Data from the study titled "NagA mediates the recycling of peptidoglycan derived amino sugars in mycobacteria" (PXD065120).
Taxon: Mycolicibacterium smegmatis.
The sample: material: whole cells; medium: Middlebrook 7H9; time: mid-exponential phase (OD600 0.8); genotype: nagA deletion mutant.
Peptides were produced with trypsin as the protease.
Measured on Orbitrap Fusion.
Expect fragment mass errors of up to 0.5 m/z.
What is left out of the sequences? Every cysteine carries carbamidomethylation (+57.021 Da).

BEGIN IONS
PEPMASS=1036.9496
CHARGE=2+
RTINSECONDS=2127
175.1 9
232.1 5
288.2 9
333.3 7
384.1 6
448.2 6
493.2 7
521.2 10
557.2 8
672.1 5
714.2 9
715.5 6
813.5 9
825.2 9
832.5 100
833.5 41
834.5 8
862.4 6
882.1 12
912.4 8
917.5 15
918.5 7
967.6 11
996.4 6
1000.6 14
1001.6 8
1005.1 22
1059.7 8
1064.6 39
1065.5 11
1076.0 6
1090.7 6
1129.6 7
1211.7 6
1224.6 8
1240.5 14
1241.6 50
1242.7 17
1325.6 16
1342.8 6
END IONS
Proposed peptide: YM[+15.9949]HHYNFPPYSTGETGR
Confidence: near certain, 99%
Modifications: oxidation on M2
Molecular formula: C93H125N25O28S
Precursor mass error: -0.0 ppm
Matched intensity: 26%
Taxon: Mycolicibacterium smegmatis
Precursor neutral mass: 2071.885 Da
Interpreted peaks:
- 175.1: y1
- 232.1: y2
- 333.3: y3
- 448.2: b3
- 557.2: a4
- 813.5: y14^2+
- 862.4: b6
- 882.1: y15^2+
- 967.6: y9
- 1064.6: y10
- 1065.5: y10 M+1
- 1211.7: y11
- 1325.6: y12